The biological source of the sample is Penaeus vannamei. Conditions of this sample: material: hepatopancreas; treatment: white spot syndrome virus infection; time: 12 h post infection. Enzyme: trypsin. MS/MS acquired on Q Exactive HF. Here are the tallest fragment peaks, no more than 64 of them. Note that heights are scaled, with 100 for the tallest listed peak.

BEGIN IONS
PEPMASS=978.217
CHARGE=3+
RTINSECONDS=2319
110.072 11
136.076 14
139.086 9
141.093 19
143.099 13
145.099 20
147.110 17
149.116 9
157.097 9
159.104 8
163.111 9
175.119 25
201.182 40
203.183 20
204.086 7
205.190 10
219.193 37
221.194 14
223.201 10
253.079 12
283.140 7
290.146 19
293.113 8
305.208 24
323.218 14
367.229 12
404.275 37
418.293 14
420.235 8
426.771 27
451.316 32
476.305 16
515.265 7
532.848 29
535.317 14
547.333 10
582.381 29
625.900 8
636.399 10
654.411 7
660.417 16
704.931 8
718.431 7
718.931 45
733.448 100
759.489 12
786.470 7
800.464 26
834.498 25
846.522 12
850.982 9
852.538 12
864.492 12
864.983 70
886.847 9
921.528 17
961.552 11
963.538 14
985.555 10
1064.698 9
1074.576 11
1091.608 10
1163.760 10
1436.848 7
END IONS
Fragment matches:
y(1)	451.316
y(3)	636.399
y(4)	733.448
y(4)++	367.229
y(5)	834.498
y(6)	963.538
y(7)	1091.608
b(2)	852.538
b(2)++	426.771
b(3)++	476.305
b(4)	1064.698
b(4)++	532.848
b(5)	1163.760
b(5)++	582.381
b(6)++	625.900
b(7)++	654.411
b(8)	1436.848
b(8)++	718.931
b(9)++	800.464
b(10)++	864.983
b(11)++	921.528
b(12)++	985.555
y(7)-NH3	1074.576
int(PGQ)	283.140
int(EY)	293.113
imm. Y	136.076
Leading candidate: [+304.2054]-K[+304.2054]DVLVSGEYEIQETPGQK[+304.2054]
Estimated confidence: high, 99%
PTMs: an iTRAQ 8-plex tag on the N-terminus, an iTRAQ 8-plex tag on K1 and an iTRAQ 8-plex tag on K18
Calculated monoisotopic mass: 2931.6321 Da
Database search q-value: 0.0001
From protein: Transmembrane emp24 domain-containing protein (C7M84_005609, A0A3R7M9P9)
Position in protein: 39-56
Protein's organism: Penaeus vannamei
Peptide ends: one end was not made by the enzyme
Residues whose order the peaks leave open: K1-D2, G16-Q17